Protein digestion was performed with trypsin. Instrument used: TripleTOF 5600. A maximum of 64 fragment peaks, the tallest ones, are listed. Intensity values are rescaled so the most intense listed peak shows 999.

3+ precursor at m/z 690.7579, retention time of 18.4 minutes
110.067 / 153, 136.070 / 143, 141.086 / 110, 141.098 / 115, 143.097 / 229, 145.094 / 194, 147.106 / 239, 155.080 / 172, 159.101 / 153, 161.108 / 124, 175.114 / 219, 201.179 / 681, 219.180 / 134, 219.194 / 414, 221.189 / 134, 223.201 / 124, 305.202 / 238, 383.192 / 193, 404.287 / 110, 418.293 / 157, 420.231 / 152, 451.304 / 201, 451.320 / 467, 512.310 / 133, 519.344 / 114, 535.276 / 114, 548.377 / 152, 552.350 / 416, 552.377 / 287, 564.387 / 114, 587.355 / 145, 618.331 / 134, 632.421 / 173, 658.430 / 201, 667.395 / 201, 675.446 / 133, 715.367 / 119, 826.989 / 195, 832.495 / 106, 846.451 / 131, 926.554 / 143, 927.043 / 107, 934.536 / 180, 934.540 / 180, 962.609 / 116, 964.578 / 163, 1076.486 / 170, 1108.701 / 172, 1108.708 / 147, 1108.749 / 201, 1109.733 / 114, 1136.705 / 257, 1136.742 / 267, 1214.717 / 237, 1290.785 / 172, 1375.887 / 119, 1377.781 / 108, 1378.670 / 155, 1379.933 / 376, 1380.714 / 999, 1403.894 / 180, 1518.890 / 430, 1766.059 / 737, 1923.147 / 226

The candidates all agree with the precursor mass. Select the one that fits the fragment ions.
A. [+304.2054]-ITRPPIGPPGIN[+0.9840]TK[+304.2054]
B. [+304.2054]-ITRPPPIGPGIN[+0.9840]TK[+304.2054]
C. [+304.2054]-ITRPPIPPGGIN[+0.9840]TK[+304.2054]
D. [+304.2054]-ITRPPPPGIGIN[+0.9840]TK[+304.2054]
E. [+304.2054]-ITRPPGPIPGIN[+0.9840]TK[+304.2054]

Result: E, [+304.2054]-ITRPPGPIPGIN[+0.9840]TK[+304.2054].

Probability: 98%
What each peak is: [(383.19, "int PGIN[+0.9840]"), (418.29, "b1"), (451.32, "y1"), (512.31, "b7(2+)"), (519.34, "b2"), (658.43, "b3-NH3"), (667.40, "y3"), (675.45, "b3"), (826.99, "y13(2+)"), (926.55, "b6"), (934.54, "y6"), (1108.71, "a8"), (1136.71, "b8"), (1290.79, "b10"), (1377.78, "y11-H2O"), (1403.89, "b11"), (1518.89, "b12")]